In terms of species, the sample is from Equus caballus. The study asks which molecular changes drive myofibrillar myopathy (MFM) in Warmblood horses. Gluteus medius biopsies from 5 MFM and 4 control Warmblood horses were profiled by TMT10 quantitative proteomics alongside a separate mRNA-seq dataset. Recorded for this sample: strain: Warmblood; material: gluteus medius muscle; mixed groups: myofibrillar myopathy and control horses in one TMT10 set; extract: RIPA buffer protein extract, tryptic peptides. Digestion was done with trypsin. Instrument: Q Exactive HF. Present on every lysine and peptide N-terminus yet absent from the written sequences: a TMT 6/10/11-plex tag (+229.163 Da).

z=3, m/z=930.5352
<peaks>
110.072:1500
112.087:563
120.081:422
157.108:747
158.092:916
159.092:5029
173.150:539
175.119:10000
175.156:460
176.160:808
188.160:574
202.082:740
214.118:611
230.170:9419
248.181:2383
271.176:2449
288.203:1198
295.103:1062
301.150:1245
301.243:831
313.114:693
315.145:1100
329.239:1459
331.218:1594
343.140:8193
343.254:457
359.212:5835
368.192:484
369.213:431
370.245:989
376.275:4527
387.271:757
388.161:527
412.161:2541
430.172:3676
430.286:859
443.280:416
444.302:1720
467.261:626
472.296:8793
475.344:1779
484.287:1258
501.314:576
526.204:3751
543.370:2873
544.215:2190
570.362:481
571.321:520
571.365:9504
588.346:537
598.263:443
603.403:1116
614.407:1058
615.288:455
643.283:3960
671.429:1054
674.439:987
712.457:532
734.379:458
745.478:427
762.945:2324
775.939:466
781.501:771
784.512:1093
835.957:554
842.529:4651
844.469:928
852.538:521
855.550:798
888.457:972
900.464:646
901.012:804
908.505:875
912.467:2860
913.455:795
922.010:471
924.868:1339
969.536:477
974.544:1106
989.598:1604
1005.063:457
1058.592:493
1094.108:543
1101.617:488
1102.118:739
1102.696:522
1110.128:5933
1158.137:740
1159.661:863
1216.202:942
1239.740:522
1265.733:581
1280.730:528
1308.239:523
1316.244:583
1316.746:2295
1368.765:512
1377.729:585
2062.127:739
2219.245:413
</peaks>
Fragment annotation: 376.28 y1 | 475.34 y2 | 603.40 y3 | 674.44 y4 | 745.48 y5 | 842.53 y6 | 989.60 y7 | 1239.74 y9 | 762.95 y11^2 | 969.54 y15^2 | 1005.06 y16^2 | 2219.25 y18 | 1110.13 y18^2 | 1159.66 y19^2 | 1216.20 y20^2 | 359.21 b1 | 472.30 b2 | 571.37 b3 | 781.50 b5 | 852.54 b6 | 1265.73 b10 | 775.94 b12^2 | 844.47 b13^2 | 901.01 b14^2 | 974.54 b15^2 | 1058.59 b17^2 | 1094.11 b18^2 | 1158.14 b19^2 | 1101.62 y18-NH3^2 | 835.96 b13-NH3^2 | 331.22 a1 | 444.30 a2 | 543.37 a3 | 924.87 p-NH3^3 | 368.19 internal-PAAQ | 467.26 internal-PAAQV | 110.07 immonium H | 112.09 immonium R-NH3 | 120.08 immonium F | 230.17 cleaved tag | 1102.12 y18-NH3^2+i
Candidate: ELVPIAAQVDREHLFPAAQVK, 0.99
Modifications: only the fixed ones
Chemical formula: C122[13C]8H211N31[15N]2O34
Explained intensity: 49%
Cleavages seen: 15 of 20
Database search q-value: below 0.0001
Source protein: Short-chain specific acyl-CoA dehydrogenase, mitochondrial (ACADS, A0A3Q2H021)
Location: 52-72
Neutral mass: 2788.584 Da
Order not fixed by the main ion series: P4-I5, A7-D10, R11-E12